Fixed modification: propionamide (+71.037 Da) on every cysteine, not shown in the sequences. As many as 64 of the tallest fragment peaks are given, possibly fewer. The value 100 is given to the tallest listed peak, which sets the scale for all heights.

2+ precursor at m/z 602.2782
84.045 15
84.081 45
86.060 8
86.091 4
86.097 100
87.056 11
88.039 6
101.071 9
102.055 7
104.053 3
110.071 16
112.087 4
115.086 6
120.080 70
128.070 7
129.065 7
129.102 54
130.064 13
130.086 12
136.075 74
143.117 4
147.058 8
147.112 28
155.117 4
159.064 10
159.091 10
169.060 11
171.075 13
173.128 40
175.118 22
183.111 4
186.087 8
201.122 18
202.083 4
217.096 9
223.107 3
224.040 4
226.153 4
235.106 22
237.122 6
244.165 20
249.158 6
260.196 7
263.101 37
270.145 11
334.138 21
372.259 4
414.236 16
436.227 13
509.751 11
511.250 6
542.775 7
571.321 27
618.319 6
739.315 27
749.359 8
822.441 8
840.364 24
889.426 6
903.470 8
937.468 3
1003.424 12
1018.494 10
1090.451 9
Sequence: LSYTCEGGFR
Confidence: secure, 99%
Modified residues: only the fixed ones
Chemical formula: C52H78N14O17S
Error: +2.4 ppm
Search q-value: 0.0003
Organism: Homo sapiens
Identified fragments:
84.045 15 immonium E-H2O
84.081 45 unassigned
86.060 8 unassigned
86.091 4 unassigned
86.097 100 immonium L/I
87.056 11 unassigned
88.039 6 unassigned
101.071 9 unassigned
102.055 7 immonium E
104.053 3 unassigned
110.071 16 unassigned
112.087 4 immonium R-NH3
115.086 6 unassigned
120.080 70 immonium F
128.070 7 unassigned
129.065 7 unassigned
129.102 54 unassigned
130.064 13 unassigned
130.086 12 unassigned
136.075 74 immonium Y
143.117 4 unassigned
147.058 8 unassigned
147.112 28 unassigned
155.117 4 unassigned
159.064 10 unassigned
159.091 10 unassigned
169.060 11 unassigned
171.075 13 unassigned
173.128 40 a2
175.118 22 y1
183.111 4 b2-H2O
186.087 8 unassigned
201.122 18 b2
202.083 4 unassigned
217.096 9 unassigned
223.107 3 unassigned
224.040 4 unassigned
226.153 4 unassigned
235.106 22 unassigned
237.122 6 unassigned
244.165 20 unassigned
249.158 6 unassigned
260.196 7 unassigned
263.101 37 unassigned
270.145 11 unassigned
334.138 21 unassigned
372.259 4 unassigned
414.236 16 unassigned
436.227 13 y4
509.751 11 unassigned
511.250 6 unassigned
542.775 7 unassigned
571.321 27 unassigned
618.319 6 unassigned
739.315 27 y6
749.359 8 unassigned
822.441 8 unassigned
840.364 24 y7
889.426 6 unassigned
903.470 8 unassigned
937.468 3 unassigned
1003.424 12 y8
1018.494 10 unassigned
1090.451 9 y9

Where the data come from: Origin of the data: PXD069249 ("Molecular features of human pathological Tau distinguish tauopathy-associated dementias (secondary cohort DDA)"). Biological source: Homo sapiens. The sample: material: brain tissue, Brodmann area 39; extract: sarkosyl-insoluble fraction; clinical group: Pick's disease. Proteins were proteolysed with trypsin. Instrument and fragmentation method: Q Exactive HF, HCD.